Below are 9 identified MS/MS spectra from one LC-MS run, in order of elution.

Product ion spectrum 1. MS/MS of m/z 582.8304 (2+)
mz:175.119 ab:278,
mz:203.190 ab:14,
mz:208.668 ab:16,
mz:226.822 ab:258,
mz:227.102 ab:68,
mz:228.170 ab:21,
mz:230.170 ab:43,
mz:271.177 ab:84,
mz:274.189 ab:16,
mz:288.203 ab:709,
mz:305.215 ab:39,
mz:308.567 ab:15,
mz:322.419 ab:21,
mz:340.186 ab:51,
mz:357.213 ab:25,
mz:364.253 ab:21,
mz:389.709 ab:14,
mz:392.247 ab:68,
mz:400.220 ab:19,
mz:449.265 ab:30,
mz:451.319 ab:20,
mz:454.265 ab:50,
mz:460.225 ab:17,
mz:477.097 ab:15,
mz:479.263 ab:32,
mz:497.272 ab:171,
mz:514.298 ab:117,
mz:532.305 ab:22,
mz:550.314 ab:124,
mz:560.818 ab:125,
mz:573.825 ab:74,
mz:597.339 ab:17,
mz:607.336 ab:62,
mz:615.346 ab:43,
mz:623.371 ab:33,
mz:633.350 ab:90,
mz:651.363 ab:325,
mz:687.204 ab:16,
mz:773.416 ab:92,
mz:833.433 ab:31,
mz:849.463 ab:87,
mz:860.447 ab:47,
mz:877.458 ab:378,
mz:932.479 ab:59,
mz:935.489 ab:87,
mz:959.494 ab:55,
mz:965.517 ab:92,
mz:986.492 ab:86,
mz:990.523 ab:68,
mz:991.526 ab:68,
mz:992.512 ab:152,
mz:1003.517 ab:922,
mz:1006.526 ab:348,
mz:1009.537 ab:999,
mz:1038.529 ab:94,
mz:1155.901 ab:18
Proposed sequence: [TMTpro]-SGTTPELR (confident, 99%)
Mass error: -0.7 ppm; Organism: Bdellovibrio bacteriovorus
Peak annotations: [(175.119, "y1"), (288.203, "y2"), (514.298, "y4"), (615.346, "y5"), (773.416, "y7"), (392.247, "b1"), (449.265, "b2"), (550.314, "b3"), (651.363, "b4"), (877.458, "b6"), (271.177, "y2-17"), (400.220, "y3-17"), (497.272, "y4-17"), (597.339, "y5-18"), (532.305, "b3-18"), (633.350, "b4-18"), (364.253, "a1"), (623.371, "a4"), (849.463, "a6"), (573.825, "parent-18(2+)"), (340.186, "int PEL"), (305.215, "intact tag")]

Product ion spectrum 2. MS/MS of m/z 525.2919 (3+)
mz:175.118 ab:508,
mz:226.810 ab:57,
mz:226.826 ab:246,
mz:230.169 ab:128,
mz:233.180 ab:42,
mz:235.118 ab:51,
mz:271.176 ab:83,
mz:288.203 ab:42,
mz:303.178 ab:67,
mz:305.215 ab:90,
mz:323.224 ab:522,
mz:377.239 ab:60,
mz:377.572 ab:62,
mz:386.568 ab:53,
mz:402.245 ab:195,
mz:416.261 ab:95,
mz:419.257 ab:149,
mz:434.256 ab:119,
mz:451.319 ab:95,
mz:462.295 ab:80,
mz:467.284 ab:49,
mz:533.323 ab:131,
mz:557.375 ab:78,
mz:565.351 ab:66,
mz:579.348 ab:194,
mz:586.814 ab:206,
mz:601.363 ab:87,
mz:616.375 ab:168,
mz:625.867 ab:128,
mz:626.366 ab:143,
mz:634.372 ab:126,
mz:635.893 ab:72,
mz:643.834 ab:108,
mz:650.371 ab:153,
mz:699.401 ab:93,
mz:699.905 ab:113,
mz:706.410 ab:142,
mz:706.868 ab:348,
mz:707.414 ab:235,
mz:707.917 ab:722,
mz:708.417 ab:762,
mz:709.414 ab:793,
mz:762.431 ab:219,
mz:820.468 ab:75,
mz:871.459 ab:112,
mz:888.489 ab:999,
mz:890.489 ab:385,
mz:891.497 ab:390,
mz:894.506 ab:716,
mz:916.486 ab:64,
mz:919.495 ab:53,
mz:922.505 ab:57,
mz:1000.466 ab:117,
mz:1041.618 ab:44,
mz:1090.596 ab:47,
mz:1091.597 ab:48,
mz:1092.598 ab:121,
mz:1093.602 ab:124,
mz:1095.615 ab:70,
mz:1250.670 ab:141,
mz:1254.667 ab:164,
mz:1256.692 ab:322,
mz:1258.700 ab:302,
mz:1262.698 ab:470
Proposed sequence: [TMTpro]-IRPEGEADNLR (probable, 90%)
Mass error: -0.4 ppm; Organism: Bdellovibrio bacteriovorus
Peak annotations: [(175.118, "y1"), (288.203, "y2"), (402.245, "y3"), (1000.466, "y9"), (586.814, "b8(2+)"), (643.834, "b9(2+)"), (271.176, "y2-17"), (557.375, "b2-17"), (305.215, "intact tag")]

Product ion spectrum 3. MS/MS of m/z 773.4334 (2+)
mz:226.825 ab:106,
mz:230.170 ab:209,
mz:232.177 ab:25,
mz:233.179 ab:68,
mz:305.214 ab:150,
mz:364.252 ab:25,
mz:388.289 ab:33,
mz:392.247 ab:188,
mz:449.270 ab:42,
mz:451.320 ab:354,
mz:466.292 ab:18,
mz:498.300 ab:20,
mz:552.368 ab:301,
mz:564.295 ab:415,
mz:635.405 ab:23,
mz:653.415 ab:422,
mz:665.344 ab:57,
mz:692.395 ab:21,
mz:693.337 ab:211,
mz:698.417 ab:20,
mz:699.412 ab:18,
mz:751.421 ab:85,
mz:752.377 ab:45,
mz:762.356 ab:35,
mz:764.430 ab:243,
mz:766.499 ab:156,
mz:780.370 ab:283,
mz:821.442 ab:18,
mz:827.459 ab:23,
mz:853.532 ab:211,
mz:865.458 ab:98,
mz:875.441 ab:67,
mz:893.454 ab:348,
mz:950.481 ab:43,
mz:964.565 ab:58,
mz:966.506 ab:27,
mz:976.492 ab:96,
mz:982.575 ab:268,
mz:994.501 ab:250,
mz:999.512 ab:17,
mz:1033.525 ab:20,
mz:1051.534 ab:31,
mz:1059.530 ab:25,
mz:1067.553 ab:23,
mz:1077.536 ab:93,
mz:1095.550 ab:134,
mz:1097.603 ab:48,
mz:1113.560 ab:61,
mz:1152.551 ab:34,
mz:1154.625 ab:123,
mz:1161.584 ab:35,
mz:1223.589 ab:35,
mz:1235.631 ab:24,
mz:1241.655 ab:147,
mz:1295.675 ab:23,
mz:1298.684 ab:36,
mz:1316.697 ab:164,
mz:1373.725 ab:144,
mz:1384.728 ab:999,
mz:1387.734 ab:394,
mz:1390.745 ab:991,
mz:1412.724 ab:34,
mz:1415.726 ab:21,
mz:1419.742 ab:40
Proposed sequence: [TMTpro]-SGDESLTTK[TMTpro] (confident, 99%)
Mass error: -1.3 ppm; Organism: Bdellovibrio bacteriovorus
Peak annotations: [(451.320, "y1"), (552.368, "y2"), (653.415, "y3"), (766.499, "y4"), (853.532, "y5"), (982.575, "y6"), (1097.603, "y7"), (1154.625, "y8"), (392.247, "b1"), (449.270, "b2"), (564.295, "b3"), (693.337, "b4"), (780.370, "b5"), (893.454, "b6"), (994.501, "b7"), (1095.550, "b8"), (635.405, "y3-18"), (964.565, "y6-18"), (762.356, "b5-18"), (875.441, "b6-18"), (976.492, "b7-18"), (1077.536, "b8-18"), (364.252, "a1"), (665.344, "a4"), (752.377, "a5"), (865.458, "a6"), (966.506, "a7"), (1067.553, "a8"), (764.430, "parent-18(2+)"), (305.214, "intact tag")]

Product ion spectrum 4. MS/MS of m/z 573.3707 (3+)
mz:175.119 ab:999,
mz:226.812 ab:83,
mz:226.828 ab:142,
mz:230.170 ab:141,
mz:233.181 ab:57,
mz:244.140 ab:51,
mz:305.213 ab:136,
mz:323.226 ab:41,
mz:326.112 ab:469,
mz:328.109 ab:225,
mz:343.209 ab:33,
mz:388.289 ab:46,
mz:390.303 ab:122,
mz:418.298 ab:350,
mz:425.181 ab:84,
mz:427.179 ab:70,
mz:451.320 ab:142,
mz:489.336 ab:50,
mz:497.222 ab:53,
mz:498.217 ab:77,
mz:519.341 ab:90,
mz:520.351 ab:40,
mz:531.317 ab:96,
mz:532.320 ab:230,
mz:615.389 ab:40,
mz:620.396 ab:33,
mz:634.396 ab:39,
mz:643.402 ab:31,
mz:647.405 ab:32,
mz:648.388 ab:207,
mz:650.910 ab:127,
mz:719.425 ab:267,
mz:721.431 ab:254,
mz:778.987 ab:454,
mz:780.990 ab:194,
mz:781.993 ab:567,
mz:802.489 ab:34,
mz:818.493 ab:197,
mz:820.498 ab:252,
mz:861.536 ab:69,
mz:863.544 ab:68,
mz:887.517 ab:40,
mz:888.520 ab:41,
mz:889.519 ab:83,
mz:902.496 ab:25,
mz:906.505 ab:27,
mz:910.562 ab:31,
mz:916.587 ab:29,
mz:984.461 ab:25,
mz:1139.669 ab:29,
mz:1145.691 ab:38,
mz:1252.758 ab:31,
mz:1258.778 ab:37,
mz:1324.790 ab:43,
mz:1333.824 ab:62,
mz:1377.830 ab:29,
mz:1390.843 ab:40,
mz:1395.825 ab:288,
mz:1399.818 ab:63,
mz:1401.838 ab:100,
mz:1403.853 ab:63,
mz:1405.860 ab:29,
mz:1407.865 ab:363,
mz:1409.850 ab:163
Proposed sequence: [TMTpro]-LASASTK[TMTpro]K[TMTpro] (probable, 90%)
Mass error: -1.0 ppm; Organism: Bdellovibrio bacteriovorus
Peak annotations: [(451.320, "y1"), (615.389, "y6(2+)"), (650.910, "y7(2+)"), (418.298, "b1"), (489.336, "b2"), (647.405, "b4"), (634.396, "b7(2+)"), (390.303, "a1"), (305.213, "intact tag")]

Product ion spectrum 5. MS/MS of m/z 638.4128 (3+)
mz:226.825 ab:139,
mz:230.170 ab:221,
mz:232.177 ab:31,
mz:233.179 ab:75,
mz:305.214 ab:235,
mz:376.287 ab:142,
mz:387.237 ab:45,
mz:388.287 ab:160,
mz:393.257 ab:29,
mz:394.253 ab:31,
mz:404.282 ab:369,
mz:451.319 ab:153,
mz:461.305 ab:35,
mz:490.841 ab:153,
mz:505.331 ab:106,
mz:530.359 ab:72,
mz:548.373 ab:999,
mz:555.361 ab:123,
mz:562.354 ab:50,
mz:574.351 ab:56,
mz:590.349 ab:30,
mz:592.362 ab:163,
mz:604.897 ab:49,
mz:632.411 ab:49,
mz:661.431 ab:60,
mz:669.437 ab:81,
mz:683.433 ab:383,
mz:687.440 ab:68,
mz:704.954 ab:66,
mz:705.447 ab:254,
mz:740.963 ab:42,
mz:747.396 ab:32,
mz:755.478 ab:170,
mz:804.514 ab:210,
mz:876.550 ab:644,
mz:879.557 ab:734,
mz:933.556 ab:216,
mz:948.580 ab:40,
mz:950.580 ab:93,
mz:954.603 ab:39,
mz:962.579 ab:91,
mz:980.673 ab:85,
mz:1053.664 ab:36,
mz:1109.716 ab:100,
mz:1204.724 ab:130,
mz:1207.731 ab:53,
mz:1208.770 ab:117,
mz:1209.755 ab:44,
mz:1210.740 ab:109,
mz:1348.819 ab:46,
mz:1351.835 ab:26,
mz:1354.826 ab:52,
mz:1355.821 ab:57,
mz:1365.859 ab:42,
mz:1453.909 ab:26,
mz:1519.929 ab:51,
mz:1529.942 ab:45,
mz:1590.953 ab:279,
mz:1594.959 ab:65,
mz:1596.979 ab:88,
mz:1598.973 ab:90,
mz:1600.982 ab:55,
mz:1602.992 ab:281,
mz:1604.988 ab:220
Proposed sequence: [TMTpro]-VTSLVEK[TMTpro]PK[TMTpro] (confident, 99%)
Mass error: -0.7 ppm; Organism: Bdellovibrio bacteriovorus
Peak annotations: [(451.319, "y1"), (548.373, "y2"), (980.673, "y3"), (490.841, "y3(2+)"), (1109.716, "y4"), (555.361, "y4(2+)"), (604.897, "y5(2+)"), (704.954, "y7(2+)"), (755.478, "y8(2+)"), (404.282, "b1"), (505.331, "b2"), (592.362, "b3"), (705.447, "b4"), (804.514, "b5"), (933.556, "b6"), (1365.859, "b7"), (683.433, "b7(2+)"), (530.359, "y2-18"), (574.351, "b3-18"), (687.440, "b4-18"), (376.287, "a1"), (632.411, "parent-18(3+)"), (562.354, "int EK[TMTpro]"), (305.214, "intact tag")]

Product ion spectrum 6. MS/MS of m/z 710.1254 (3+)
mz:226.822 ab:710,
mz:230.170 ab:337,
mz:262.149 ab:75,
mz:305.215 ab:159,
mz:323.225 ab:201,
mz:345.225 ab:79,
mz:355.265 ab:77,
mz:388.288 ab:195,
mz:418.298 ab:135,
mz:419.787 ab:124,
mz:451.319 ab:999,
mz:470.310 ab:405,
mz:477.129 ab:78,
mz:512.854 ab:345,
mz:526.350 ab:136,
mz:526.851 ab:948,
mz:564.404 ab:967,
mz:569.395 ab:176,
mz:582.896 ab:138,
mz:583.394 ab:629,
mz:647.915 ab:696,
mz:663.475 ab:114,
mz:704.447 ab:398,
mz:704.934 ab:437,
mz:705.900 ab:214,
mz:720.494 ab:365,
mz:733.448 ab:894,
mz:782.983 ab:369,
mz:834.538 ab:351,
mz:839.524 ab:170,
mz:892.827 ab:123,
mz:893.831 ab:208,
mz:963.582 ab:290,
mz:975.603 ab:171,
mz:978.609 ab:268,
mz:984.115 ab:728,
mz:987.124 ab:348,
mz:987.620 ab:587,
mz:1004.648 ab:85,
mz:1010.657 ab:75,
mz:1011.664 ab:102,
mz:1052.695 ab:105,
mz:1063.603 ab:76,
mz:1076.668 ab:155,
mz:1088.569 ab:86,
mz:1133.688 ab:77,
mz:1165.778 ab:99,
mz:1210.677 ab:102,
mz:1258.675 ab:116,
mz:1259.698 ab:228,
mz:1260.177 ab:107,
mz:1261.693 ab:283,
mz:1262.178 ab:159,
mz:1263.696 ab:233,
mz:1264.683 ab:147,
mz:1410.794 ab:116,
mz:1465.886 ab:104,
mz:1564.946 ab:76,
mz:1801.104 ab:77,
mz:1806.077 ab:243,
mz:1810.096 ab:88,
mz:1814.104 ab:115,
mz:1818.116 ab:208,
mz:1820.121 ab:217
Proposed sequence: [TMTpro]-K[TMTpro]TTLIENGVLK[TMTpro] (probable, 90%)
Mass error: +4.5 ppm; Organism: Bdellovibrio bacteriovorus
Peak annotations: [(451.319, "y1"), (564.404, "y2"), (663.475, "y3"), (720.494, "y4"), (834.538, "y5"), (963.582, "y6"), (1076.668, "y7"), (419.787, "b2(2+)"), (470.310, "b3(2+)"), (1052.695, "b4"), (526.851, "b4(2+)"), (1165.778, "b5"), (583.394, "b5(2+)"), (647.915, "b6(2+)"), (704.934, "b7(2+)"), (1465.886, "b8"), (733.448, "b8(2+)"), (1564.946, "b9"), (782.983, "b9(2+)"), (839.524, "b10(2+)"), (704.447, "parent-17(3+)"), (305.215, "intact tag")]

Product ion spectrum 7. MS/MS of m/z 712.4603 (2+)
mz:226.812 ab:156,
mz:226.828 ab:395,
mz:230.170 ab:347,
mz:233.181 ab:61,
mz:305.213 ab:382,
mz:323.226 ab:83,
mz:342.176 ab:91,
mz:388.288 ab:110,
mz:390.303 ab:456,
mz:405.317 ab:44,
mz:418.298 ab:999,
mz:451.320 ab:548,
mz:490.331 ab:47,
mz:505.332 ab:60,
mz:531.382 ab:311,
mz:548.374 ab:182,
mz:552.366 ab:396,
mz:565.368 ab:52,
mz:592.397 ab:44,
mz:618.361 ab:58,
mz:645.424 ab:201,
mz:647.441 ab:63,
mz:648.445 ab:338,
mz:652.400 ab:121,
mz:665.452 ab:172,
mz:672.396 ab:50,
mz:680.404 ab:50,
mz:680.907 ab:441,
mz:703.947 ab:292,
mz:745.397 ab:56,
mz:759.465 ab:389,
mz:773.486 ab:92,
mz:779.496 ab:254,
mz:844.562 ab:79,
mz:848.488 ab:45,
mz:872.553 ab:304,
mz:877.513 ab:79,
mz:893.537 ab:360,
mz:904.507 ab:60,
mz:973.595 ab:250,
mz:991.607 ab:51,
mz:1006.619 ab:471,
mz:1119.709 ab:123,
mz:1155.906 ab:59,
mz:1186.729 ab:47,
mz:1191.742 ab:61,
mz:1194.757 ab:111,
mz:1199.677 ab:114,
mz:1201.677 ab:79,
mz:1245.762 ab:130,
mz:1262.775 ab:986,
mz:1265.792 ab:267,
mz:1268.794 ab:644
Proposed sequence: [TMTpro]-IINNLTK[TMTpro] (confident, 99%)
Mass error: +0.4 ppm; Organism: Bdellovibrio bacteriovorus
Peak annotations: [(451.320, "y1"), (552.366, "y2"), (665.452, "y3"), (779.496, "y4"), (893.537, "y5"), (1006.619, "y6"), (418.298, "b1"), (531.382, "b2"), (645.424, "b3"), (759.465, "b4"), (872.553, "b5"), (973.595, "b6"), (647.441, "y3-18"), (390.303, "a1"), (703.947, "parent-17(2+)"), (342.176, "int INN"), (305.213, "intact tag")]

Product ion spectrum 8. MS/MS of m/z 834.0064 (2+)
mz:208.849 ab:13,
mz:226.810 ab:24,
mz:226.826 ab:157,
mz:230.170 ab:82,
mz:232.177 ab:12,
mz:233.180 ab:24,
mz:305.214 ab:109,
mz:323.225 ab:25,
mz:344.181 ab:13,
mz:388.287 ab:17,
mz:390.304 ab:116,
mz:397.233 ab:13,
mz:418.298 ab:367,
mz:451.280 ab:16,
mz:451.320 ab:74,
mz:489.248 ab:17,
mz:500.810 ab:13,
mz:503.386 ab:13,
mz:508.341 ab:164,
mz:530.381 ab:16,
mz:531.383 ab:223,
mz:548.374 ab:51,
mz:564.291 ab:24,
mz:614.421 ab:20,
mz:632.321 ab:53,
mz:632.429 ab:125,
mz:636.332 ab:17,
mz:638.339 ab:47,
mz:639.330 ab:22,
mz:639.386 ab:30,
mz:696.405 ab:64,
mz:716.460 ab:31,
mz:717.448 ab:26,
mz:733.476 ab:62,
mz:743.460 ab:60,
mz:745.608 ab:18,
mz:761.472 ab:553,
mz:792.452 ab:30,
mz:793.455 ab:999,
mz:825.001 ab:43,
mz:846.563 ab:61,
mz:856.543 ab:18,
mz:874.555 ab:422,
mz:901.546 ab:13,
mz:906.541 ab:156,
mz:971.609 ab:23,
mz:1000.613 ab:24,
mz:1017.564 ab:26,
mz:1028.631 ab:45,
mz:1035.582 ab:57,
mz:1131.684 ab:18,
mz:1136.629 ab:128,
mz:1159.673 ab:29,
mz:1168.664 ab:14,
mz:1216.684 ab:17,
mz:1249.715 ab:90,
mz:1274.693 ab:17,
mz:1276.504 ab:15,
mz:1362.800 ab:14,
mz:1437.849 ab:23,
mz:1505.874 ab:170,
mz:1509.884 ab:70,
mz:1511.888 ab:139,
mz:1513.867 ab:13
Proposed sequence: [TMTpro]-LLTELPGMGK[TMTpro] (confident, 99%)
Mass error: -0.1 ppm; Organism: Bdellovibrio bacteriovorus
Peak annotations: [(451.320, "y1"), (508.341, "y2"), (639.386, "y3"), (696.405, "y4"), (793.455, "y5"), (397.233, "y5(2+)"), (906.541, "y6"), (1035.582, "y7"), (1136.629, "y8"), (1249.715, "y9"), (418.298, "b1"), (531.383, "b2"), (632.429, "b3"), (761.472, "b4"), (874.555, "b5"), (971.609, "b6"), (1028.631, "b7"), (1159.673, "b8"), (1216.684, "b9"), (1017.564, "y7-18"), (614.421, "b3-18"), (743.460, "b4-18"), (856.543, "b5-18"), (390.304, "a1"), (503.386, "a2"), (733.476, "a4"), (846.563, "a5"), (1131.684, "a8"), (825.001, "parent-18(2+)"), (344.181, "int LTE"), (305.214, "intact tag")]

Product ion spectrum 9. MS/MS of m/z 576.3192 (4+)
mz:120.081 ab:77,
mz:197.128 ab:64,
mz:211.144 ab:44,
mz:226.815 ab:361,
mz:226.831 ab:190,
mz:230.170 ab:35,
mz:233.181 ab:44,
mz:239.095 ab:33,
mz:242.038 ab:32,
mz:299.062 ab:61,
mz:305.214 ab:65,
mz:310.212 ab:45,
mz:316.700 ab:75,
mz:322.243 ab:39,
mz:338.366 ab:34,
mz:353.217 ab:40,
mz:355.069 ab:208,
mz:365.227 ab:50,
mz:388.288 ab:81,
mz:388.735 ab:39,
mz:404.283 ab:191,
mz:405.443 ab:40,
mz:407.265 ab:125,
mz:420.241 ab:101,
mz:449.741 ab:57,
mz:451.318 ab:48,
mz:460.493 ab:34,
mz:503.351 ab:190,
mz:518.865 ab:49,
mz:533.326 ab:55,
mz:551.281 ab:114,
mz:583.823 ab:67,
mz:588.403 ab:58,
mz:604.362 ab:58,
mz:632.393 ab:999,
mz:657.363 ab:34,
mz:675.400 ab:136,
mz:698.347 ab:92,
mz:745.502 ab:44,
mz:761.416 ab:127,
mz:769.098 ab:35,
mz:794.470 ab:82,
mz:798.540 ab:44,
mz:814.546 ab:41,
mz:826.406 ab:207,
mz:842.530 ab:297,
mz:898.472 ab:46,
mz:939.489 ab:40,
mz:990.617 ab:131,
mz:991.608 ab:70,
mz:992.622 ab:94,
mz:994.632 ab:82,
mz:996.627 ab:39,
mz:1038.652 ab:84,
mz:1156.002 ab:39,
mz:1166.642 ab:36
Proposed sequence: [TMTpro]-DIAAMAIFPAVHPLTSTSR (probable, 90%)
Mass error: +0.1 ppm; Organism: Bdellovibrio bacteriovorus
Peak annotations: [(551.281, "y5"), (761.416, "y7"), (898.472, "y8"), (449.741, "y8(2+)"), (420.241, "b1"), (533.326, "b2"), (604.362, "b3"), (675.400, "b4"), (120.081, "imm. F"), (305.214, "intact tag")]

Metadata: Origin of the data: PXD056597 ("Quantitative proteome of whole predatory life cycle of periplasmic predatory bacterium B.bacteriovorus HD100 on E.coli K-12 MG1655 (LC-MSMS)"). Taxonomy: Bdellovibrio bacteriovorus HD100. Sample details: strain: HD100 and K-12 MG1655; material: cell pellet; genotype: wild type; medium: Ca/HEPES buffer. The digesting enzyme was trypsin. The peptides were measured on Orbitrap Fusion Lumos.